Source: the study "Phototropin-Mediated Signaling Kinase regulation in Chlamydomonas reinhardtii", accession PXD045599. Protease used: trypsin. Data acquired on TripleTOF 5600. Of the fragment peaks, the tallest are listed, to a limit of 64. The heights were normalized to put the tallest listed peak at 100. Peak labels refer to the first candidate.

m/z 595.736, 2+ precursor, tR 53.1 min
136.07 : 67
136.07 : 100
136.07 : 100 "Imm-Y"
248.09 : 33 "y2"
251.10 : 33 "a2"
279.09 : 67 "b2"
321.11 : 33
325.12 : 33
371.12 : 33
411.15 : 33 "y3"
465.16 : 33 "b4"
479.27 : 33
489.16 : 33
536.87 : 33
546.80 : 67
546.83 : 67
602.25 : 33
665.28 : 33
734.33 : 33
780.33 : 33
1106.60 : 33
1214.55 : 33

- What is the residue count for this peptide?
  A total of 10 residues.

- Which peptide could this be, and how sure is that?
  YDEGSLDYND (firm)

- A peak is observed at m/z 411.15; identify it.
  m/z 411.15 corresponds to y3, i.e. the last 3 residues (YND), charge 1+.